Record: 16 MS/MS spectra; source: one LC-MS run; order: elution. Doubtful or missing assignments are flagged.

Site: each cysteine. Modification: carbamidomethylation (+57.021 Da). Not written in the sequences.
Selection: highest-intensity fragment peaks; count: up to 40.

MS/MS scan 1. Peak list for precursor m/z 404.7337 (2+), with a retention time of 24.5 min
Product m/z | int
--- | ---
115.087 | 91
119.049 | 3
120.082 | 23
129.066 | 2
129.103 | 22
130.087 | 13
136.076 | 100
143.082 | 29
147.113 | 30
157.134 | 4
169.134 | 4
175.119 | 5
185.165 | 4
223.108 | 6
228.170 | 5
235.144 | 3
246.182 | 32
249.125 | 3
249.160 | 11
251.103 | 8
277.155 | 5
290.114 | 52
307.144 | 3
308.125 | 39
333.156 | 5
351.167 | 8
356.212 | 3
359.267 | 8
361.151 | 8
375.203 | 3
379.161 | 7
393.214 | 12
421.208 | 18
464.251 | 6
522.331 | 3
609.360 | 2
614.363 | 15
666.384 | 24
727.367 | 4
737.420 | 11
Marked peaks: 147.113 = y1 +K; 246.182 = y2 +V; 359.267 = y3 +I; 522.331 = y4 +Y; 609.360 = y5 +S; 666.384 = y6 +G; 737.420 = y7 +A; 143.082 = b2 +AA; 129.103 = y1-18; 130.087 = y1-17; 228.170 = y2-18; 115.087 = a2; 129.066 = AG internal; 223.108 = SY-28 internal; 249.160 = YI-28 internal; 251.103 = SY internal; 277.155 = YI internal; 290.114 = GSY-18 internal; 308.125 = GSY internal; 379.161 = AGSY internal; 421.208 = GSYI internal; 136.076 = imm. Y
Proposed peptides: {"AAGSYIVK": "99%"}

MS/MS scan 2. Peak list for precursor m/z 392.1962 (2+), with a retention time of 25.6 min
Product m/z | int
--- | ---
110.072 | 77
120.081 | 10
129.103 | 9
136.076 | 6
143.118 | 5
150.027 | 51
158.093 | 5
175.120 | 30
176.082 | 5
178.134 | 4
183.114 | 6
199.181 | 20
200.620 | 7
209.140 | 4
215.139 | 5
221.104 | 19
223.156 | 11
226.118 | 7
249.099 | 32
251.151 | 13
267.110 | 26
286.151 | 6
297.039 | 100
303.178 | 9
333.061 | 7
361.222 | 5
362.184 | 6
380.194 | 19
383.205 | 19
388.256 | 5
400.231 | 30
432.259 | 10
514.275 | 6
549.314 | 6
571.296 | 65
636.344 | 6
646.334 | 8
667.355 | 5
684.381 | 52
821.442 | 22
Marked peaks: 175.120 = y1 +R; 361.222 = y3 +VS; 432.259 = y4 +A; 636.344 = y6 +GF; 158.093 = y1-17; 120.081 = imm. F
Proposed peptides: {"M(ox)GFAVSR": "90%"}

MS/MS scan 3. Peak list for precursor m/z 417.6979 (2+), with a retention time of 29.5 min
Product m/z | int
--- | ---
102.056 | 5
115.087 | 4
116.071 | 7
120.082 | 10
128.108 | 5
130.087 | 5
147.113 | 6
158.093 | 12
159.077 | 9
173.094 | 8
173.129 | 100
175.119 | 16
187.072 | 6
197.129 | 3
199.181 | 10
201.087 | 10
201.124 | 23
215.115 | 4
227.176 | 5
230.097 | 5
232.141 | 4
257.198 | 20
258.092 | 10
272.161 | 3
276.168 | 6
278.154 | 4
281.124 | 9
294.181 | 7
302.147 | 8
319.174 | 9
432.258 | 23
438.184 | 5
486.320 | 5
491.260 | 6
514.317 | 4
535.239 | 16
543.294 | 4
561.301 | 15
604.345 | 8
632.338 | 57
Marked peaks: 147.113 = y1 +K; 278.154 = y2 +M; 438.184 = y3 +C; 535.239 = y4 +P; 187.072 = b2 +GE; 130.087 = y1-17; 159.077 = a2; 272.161 = a3; 102.056 = imm. E
Proposed peptides: {"GEIPCMK": "90%"}

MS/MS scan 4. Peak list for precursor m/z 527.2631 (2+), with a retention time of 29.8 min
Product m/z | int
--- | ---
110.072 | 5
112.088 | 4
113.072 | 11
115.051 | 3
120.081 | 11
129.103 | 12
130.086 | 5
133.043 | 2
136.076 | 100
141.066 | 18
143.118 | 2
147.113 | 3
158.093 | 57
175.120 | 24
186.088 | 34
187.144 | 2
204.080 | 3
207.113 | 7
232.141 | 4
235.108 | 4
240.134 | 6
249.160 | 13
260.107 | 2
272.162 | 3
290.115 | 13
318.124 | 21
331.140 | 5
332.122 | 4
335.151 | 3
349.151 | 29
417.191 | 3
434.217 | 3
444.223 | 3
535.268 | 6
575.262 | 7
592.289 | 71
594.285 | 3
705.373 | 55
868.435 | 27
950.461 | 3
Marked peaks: 175.120 = y1 +R; 335.151 = y2 +C; 434.217 = y3 +V; 535.268 = y4 +T; 592.289 = y5 +G; 705.373 = y6 +I; 868.435 = y7 +Y; 186.088 = b2 +NA; 349.151 = b3 +Y; 318.124 = y2-17; 417.191 = y3-17; 575.262 = y5-17; 331.140 = b3-18; 332.122 = b3-17; 444.223 = b4-18; 158.093 = a2; 207.113 = AY-28 internal; 235.108 = AY internal; 260.107 = VC internal; 272.162 = IGT internal; 112.088 = imm. R-17; 133.043 = imm. C(cam); 136.076 = imm. Y
Proposed peptides: {"NAYIGTVCR": "99%"}

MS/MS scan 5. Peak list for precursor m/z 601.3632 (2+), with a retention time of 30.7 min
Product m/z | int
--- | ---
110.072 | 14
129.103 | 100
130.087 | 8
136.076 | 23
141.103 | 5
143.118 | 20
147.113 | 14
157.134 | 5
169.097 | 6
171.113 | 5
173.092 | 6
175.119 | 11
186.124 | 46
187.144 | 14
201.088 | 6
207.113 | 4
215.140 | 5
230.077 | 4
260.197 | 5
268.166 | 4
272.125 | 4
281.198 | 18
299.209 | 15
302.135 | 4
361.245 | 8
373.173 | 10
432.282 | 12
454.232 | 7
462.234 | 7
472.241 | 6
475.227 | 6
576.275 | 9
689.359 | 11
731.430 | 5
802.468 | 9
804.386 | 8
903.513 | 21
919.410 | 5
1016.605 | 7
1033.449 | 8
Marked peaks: 147.113 = y1 +K; 260.197 = y2 +I; 361.245 = y3 +T; 432.282 = y4 +A; 731.430 = y7 +EAV; 802.468 = y8 +A; 903.513 = y9 +T; 1016.605 = y10 +I; 186.124 = b2 +GK; 299.209 = b3 +I; 129.103 = y1-18; 130.087 = y1-17; 169.097 = b2-17; 281.198 = b3-18; 272.125 = AEA internal; 302.135 = TAE internal; 373.173 = TAEA internal
Proposed peptides: {"GKITAEAVATIK": "99%"}
Probably co-isolated: GLNDDLNGTER/2 at m/z 602.29, with 171.113 = b2; 175.119 = y1; 462.234 = y4; 576.275 = y5; 689.359 = y6; 804.386 = y7; 919.410 = y8

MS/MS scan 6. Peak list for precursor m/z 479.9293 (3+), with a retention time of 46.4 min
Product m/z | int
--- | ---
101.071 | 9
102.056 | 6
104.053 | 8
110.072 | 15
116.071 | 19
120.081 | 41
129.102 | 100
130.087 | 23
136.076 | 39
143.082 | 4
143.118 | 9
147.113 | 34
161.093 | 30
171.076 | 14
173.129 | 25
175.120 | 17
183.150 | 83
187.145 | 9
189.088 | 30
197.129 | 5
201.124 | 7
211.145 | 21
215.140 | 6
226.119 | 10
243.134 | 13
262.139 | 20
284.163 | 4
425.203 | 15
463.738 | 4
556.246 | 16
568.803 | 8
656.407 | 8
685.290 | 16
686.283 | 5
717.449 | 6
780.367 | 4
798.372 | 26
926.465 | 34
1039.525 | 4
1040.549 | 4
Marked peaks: 147.113 = y1 +K; 262.139 = y2 +D; 425.203 = y3 +Y; 556.246 = y4 +M; 685.290 = y5 +E; 798.372 = y6 +I; 926.465 = y7 +K; 463.738 = y7^2; 568.803 = y9^2 +PI; 189.088 = b2 +TS; 129.102 = y1-18; 130.087 = y1-17; 780.367 = y6-18; 171.076 = b2-18; 284.163 = b3-18; 161.093 = a2; 173.129 = SI-28 internal; 183.150 = IP-28 internal; 201.124 = SI internal; 211.145 = IP internal; 215.140 = IE-28 internal; 243.134 = IE internal; 102.056 = imm. E; 104.053 = imm. M; 136.076 = imm. Y
Proposed peptides: {"TSIPIKIEMYDK": "99%"}

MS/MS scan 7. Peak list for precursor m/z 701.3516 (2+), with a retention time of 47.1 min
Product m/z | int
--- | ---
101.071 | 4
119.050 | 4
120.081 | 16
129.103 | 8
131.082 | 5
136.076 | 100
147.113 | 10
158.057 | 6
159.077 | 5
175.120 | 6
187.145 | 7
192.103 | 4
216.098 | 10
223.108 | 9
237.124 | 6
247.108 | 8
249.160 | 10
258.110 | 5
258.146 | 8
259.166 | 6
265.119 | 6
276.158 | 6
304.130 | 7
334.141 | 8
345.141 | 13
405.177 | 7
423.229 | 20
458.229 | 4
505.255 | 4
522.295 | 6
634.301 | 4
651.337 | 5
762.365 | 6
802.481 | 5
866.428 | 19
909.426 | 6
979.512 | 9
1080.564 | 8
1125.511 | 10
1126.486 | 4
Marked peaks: 147.113 = y1 +K; 276.158 = y2 +E; 423.229 = y3 +F; 522.295 = y4 +V; 651.337 = y5 +E; 866.428 = y7 +SQ; 979.512 = y8 +L; 1080.564 = y9 +T; 159.077 = b2 +AS; 129.103 = y1-18; 258.146 = y2-18; 762.365 = y6-17; 304.130 = b3-18; 405.177 = b4-18; 131.082 = a2; 216.098 = SQ internal; 237.124 = YT-28 internal; 247.108 = YT-18 internal; 258.110 = QE internal; 265.119 = YT internal; 345.141 = SQE internal; 458.229 = LSQE internal; 101.071 = imm. Q; 120.081 = imm. F; 136.076 = imm. Y
Proposed peptides: {"ASYTLSQEVFEK": "99%"}
Probably co-isolated: LYSEFQEIGCR/2 at m/z 701.33, with 175.120 = y1; 505.255 = y4; 634.301 = y5; 909.426 = y7; 1125.511 = y9

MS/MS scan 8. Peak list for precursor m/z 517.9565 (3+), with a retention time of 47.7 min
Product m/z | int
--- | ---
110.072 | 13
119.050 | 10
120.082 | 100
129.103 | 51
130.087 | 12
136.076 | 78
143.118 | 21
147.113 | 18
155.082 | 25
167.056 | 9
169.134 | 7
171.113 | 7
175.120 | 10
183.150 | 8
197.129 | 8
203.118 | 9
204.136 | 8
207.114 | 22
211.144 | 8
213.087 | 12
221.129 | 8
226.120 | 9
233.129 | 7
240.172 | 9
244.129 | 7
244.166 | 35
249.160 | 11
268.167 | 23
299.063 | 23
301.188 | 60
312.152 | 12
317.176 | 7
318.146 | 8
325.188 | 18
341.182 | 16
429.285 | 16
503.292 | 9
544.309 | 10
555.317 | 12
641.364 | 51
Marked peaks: 175.120 = y1 +R; 503.292 = y4 +NTI; 171.113 = b2 +AV; 268.167 = b3 +P; 143.118 = a2; 240.172 = a3
Proposed peptides: {"AVPLNLPQTDNTIR": "90%"}

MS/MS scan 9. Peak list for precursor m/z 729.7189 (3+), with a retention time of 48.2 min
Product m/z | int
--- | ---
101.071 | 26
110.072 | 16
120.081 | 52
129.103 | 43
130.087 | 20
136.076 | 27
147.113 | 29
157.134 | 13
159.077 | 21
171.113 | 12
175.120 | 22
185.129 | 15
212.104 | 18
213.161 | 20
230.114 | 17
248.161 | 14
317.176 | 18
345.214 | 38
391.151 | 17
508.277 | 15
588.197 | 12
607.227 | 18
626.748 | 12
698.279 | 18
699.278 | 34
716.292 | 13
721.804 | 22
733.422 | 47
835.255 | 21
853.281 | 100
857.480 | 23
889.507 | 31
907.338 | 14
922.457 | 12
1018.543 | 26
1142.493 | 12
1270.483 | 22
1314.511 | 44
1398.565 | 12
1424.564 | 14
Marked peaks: 175.120 = y1 +R; 733.422 = y7; 889.507 = y9 +GV; 185.129 = b2 +IA; 922.457 = b9; 157.134 = a2; 212.104 = TGA-18 internal; 230.114 = TGA internal; 101.071 = imm. Q; 110.072 = imm. H; 120.081 = imm. F
Proposed peptides: {"IAAAQHCVAFTGAGVSTLSGIR": "60%"}

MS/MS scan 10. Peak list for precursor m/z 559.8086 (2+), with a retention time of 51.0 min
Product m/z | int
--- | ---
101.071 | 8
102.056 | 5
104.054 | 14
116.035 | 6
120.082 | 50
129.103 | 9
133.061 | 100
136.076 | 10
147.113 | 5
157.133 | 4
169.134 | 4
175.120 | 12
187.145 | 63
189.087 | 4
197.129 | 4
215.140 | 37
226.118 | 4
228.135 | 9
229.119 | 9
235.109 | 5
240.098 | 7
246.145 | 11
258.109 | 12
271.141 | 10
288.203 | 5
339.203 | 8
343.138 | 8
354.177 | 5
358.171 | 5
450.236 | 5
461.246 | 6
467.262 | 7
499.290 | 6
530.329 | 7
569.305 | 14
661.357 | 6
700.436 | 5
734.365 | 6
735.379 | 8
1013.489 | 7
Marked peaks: 133.061 = y1 +N; 246.145 = y2 +L; 215.140 = b2 +TL; 499.290 = b5 +ING; 116.035 = y1-17; 228.135 = y2-18; 229.119 = y2-17; 197.129 = b2-18; 187.145 = a2; 189.087 = ST internal; 271.141 = NGV internal; 358.171 = NGVS internal
Proposed peptides: {"TLINGVSSTLN": "90%"}

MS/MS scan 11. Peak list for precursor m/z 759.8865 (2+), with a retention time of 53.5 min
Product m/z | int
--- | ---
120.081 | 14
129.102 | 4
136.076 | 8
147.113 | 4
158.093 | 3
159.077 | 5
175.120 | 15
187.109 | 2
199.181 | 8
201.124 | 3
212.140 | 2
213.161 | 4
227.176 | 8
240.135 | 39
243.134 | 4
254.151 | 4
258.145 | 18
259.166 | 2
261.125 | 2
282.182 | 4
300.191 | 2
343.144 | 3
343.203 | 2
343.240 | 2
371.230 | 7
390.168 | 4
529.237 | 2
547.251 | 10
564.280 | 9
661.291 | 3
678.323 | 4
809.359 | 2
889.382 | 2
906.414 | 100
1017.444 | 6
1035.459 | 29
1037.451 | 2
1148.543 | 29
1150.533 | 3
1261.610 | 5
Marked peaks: 175.120 = y1 +R; 564.280 = y4 +PYE; 678.323 = y5 +N; 809.359 = y6 +M; 906.414 = y7 +P; 1035.459 = y8 +E; 1148.543 = y9 +L; 1261.610 = y10 +L; 159.077 = b2 +AS; 258.145 = b3 +V; 371.230 = b4 +L; 158.093 = y1-17; 547.251 = y4-17; 661.291 = y5-17; 889.382 = y7-17; 1017.444 = y8-18; 240.135 = b3-18; 187.109 = SV internal; 199.181 = LL-28 internal; 213.161 = VL internal; 227.176 = LL internal; 243.134 = LE internal; 261.125 = PY internal; 282.182 = SVL-18 internal; 300.191 = SVL internal; 343.144 = PMN internal; 390.168 = PYE internal; 136.076 = imm. Y
Proposed peptides: {"ASVLLEPMNPYER": "99%"}

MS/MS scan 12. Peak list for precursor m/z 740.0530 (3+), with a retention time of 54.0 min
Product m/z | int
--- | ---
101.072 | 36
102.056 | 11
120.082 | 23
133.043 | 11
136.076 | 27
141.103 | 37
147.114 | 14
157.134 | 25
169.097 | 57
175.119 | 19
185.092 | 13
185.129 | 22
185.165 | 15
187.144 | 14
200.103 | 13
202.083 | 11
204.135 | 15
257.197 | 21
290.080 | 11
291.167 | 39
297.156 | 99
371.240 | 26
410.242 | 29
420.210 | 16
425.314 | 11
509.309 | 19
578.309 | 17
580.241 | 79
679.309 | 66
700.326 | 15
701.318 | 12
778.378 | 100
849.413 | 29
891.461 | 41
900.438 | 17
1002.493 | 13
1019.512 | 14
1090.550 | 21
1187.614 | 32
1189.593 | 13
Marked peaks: 147.114 = y1 +K; 204.135 = y2 +G; 291.167 = y3 +S; 420.210 = y4 +E; 580.241 = y5 +C; 679.309 = y6 +V; 778.378 = y7 +V; 891.461 = y8 +I; 1090.550 = y10 +AQ; 1187.614 = y11 +P; 185.129 = b2 +IA; 1002.493 = y9-17; 700.326 = b8-18; 701.318 = b8-17; 900.438 = b10-18; 157.134 = a2; 141.103 = PA-28 internal; 169.097 = PA internal; 200.103 = AQ internal; 202.083 = SN internal; 290.080 = CE internal; 297.156 = PAQ internal; 410.242 = LPAQ internal; 509.309 = PAQIV internal; 101.072 = imm. Q; 102.056 = imm. E; 133.043 = imm. C(cam)
Proposed peptides: {"IASNSSGTVTLPAQIVVCESGK": "99%"}

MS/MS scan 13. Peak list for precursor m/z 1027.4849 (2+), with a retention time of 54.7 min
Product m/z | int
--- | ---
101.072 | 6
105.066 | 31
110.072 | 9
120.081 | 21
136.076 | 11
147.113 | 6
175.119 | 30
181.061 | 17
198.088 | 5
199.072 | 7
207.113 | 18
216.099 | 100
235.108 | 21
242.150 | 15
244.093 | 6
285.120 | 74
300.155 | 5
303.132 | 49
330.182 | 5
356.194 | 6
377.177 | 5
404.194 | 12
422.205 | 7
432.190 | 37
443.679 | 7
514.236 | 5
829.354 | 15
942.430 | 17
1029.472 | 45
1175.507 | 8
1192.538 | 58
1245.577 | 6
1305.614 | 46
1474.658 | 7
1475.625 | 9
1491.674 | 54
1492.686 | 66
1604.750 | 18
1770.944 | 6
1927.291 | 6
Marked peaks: 175.119 = y1 +R; 377.177 = y3 +SD; 514.236 = y4 +H; 829.354 = y7 +NSN; 942.430 = y8 +L; 1029.472 = y9 +S; 1192.538 = y10 +Y; 1305.614 = y11 +I; 1491.674 = y13 +GE; 1604.750 = y14 +I; 216.099 = b2 +SQ; 303.132 = b3 +S; 1175.507 = y10-17; 1474.658 = y13-17; 198.088 = b2-18; 199.072 = b2-17; 285.120 = b3-18; 432.190 = b4-18; 207.113 = SF-28 internal; 235.108 = SF internal; 300.155 = IGE internal; 101.072 = imm. Q; 110.072 = imm. H; 120.081 = imm. F; 136.076 = imm. Y; 1492.686 = y13 13C
Proposed peptides: {"SQSFIGEIYSLNSNHSDR": "99%"}

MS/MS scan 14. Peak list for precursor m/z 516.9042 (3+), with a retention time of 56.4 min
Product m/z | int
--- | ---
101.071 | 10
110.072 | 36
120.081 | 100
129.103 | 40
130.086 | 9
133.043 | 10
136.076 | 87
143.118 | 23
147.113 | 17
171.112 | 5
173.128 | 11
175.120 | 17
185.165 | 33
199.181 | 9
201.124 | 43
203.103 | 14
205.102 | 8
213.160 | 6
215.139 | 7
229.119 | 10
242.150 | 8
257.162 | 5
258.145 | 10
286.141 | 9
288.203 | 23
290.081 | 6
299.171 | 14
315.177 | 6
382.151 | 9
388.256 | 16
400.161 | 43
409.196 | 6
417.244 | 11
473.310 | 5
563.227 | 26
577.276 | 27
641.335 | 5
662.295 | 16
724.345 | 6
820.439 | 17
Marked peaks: 175.120 = y1 +R; 288.203 = y2 +I; 417.244 = y3 +E; 577.276 = y4 +C; 724.345 = y5 +F; 400.161 = b3 +DFH; 563.227 = b4 +Y; 662.295 = b5 +V; 382.151 = b3-18; 290.081 = CE internal; 110.072 = imm. H; 120.081 = imm. F; 133.043 = imm. C(cam); 136.076 = imm. Y
Proposed peptides: {"DFHYVYFCEIR": "99%"}

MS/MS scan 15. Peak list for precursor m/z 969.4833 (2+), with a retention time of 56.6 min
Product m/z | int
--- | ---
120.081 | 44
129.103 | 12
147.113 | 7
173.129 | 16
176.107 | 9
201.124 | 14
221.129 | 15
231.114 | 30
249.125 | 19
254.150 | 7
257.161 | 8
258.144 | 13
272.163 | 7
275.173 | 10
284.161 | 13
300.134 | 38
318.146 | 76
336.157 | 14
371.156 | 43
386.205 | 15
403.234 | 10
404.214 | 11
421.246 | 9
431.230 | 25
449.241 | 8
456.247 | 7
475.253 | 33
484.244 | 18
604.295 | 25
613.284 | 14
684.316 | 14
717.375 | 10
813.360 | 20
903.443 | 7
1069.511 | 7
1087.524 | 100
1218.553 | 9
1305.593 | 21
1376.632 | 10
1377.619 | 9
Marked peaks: 147.113 = y1 +K; 275.173 = y2 +Q; 404.214 = y3 +E; 475.253 = y4 +A; 604.295 = y5 +E; 717.375 = y6 +I; 903.443 = y8 +GE; 1087.524 = y10 +PS; 1218.553 = y11 +M; 1305.593 = y12 +S; 1376.632 = y13 +A; 249.125 = b2 +FT; 336.157 = b3 +S; 449.241 = b4 +I; 129.103 = y1-18; 257.161 = y2-18; 258.144 = y2-17; 386.205 = y3-18; 1069.511 = y10-18; 231.114 = b2-18; 318.146 = b3-18; 431.230 = b4-18; 221.129 = a2; 421.246 = a4; 173.129 = SI-28 internal; 201.124 = SI internal; 254.150 = IAS-18 internal; 272.163 = IAS internal; 371.156 = PSGE internal; 484.244 = PSGEI internal; 613.284 = PSGEIE internal; 120.081 = imm. F
Proposed peptides: {"FTSIIASMPSGEIEAEQK": "99%"}

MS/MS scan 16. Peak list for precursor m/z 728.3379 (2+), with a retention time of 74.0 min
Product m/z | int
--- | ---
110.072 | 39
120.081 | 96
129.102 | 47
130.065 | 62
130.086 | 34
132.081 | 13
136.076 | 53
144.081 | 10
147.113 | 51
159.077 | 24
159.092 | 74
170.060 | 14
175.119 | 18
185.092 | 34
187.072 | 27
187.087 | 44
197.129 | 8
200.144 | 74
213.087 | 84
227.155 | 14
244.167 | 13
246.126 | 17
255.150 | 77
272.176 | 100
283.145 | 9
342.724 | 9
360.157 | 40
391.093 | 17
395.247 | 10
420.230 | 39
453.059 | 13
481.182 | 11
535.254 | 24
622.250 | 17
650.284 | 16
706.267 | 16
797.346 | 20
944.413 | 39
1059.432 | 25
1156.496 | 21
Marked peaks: 147.113 = y1 +K; 420.230 = y3 +CL; 535.254 = y4 +D; 650.284 = y5 +D; 797.346 = y6 +F; 944.413 = y7 +F; 1059.432 = y8 +D; 1156.496 = y9 +P; 129.102 = y1-18; 130.086 = y1-17; 272.176 = a2; 360.157 = PDF internal; 391.093 = DDC internal; 622.250 = PDFFD internal; 120.081 = imm. F; 159.092 = imm. W
Proposed peptides: {"WLPDFFDDCLK": "99%"}

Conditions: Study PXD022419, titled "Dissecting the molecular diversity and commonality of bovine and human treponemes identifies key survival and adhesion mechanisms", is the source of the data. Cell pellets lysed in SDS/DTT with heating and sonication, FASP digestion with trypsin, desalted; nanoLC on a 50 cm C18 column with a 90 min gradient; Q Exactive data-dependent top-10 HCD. The peptides come from proteins digested with trypsin. Measured on Q Exactive.